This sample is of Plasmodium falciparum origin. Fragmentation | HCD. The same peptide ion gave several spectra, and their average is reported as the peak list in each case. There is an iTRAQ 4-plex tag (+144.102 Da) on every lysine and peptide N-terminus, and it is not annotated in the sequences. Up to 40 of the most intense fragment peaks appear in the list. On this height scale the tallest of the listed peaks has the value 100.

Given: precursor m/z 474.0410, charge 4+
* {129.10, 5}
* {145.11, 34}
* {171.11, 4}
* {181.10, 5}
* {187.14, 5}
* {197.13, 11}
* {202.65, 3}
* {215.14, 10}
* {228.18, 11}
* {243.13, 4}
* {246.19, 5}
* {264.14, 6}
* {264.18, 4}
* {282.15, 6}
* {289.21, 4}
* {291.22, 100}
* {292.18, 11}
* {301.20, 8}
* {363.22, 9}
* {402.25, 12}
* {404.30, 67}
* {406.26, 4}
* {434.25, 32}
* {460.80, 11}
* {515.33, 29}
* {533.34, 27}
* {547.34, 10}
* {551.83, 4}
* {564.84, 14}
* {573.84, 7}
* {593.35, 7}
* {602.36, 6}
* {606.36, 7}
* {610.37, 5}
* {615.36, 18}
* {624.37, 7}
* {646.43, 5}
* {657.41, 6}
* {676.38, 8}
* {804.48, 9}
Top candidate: FAALEKPTTLELK 99%
Calculated mass: 1892.1348 Da
Matched intensity: 80%
Fragment matches:
* {129.10, 5} = ?
* {145.11, 34} = cleaved tag
* {171.11, 4} = ?
* {181.10, 5} = ?
* {187.14, 5} = int TL-CO
* {197.13, 11} = int TL-H2O
* {202.65, 3} = y2^2
* {215.14, 10} = int TL
* {228.18, 11} = ?
* {243.13, 4} = int LE
* {246.19, 5} = ?
* {264.14, 6} = ?
* {264.18, 4} = a1
* {282.15, 6} = ?
* {289.21, 4} = ?
* {291.22, 100} = y1
* {292.18, 11} = b1
* {301.20, 8} = ?
* {363.22, 9} = b2
* {402.25, 12} = int EK
* {404.30, 67} = y2
* {406.26, 4} = a3
* {434.25, 32} = b3
* {460.80, 11} = ?
* {515.33, 29} = y3-H2O
* {533.34, 27} = y3
* {547.34, 10} = b4
* {551.83, 4} = ?
* {564.84, 14} = b8-H2O^2
* {573.84, 7} = b8^2
* {593.35, 7} = ?
* {602.36, 6} = ?
* {606.36, 7} = ?
* {610.37, 5} = ?
* {615.36, 18} = b9-H2O^2
* {624.37, 7} = b9^2
* {646.43, 5} = y4
* {657.41, 6} = ?
* {676.38, 8} = b5
* {804.48, 9} = ?